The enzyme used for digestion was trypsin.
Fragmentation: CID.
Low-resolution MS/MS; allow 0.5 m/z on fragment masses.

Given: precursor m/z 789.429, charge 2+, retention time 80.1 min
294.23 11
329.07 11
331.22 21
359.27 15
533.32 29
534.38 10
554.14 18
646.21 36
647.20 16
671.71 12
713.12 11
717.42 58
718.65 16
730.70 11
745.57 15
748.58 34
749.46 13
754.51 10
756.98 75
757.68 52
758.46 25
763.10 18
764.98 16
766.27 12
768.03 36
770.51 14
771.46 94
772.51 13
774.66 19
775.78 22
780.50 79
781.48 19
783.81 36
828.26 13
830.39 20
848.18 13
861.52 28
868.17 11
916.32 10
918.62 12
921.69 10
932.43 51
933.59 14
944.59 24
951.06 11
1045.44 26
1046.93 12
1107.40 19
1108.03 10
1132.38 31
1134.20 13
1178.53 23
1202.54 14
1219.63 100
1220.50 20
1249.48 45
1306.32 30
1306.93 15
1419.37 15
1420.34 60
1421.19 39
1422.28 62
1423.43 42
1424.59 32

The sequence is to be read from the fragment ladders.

The precursor ion at m/z 789.429 carries charge 2+, so its neutral mass is 1576.843 Da.

Series: y; read from: C-terminus; start: water plus a proton (19.018):
y(n) 329.07: +310.05 = a gap that fits F + Y, or M(+15.99) + Y (order open)
y(n) 748.58: +419.51 = a gap that this step does not resolve
y(n) 861.52: +112.94 = L/I
y(n) 932.43: +70.91 = A
y(n) 1045.44: +113.01 = L/I
y(n) 1132.38: +86.94 = S
y(n) 1219.63: +87.25 = S
MH+ minus the last y ion: 358.22 = E with the terminal +229.16

b series, read from the N-terminus, beginning at a proton (1.007):
b1 359.27: +358.26 = E with the terminal +229.16
b3 533.32: +174.05 = maybe S + S
b4 646.21: +112.89 = L/I
b5 717.42: +71.21 = A
b6 830.39: +112.97 = L/I
b7 944.59: +114.20 = N
b8 1107.40: +162.81 = Y
b9 1178.53: +71.13 = A
b10 1249.48: +70.95 = A
Step from the final b ion to the whole peptide (MH+ - H2O): 310.36 = a gap that fits F + Y, or M(+15.99) + Y (order open)

Reading, N- to C-terminus: [+229.1629]-ESSLALNYAA{310.05} (unresolved stretches are given as masses). Leu and Ile weigh the same, so both are written L.

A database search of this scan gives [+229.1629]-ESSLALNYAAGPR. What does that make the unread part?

310.05 = GPR (calculated 310.175)
Peptide mass: 1576.841 Da (calculated).

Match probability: 99%
Peak annotations:
- y3, 329.07
- a1, 331.22
- b1, 359.27
- b3, 533.32
- b3 isotope, 534.38
- b4, 646.21
- b4 isotope, 647.20
- b5, 717.42
- y7, 748.58
- y7 isotope, 749.46
- parent-H2O 2+, 780.50
- b6, 830.39
- y8, 861.52
- y9, 932.43
- y9 isotope, 933.59
- b7, 944.59
- y10, 1045.44
- b8, 1107.40
- y11, 1132.38
- b9, 1178.53
- y12-NH3, 1202.54
- y12, 1219.63
- y12 isotope, 1220.50
- b10, 1249.48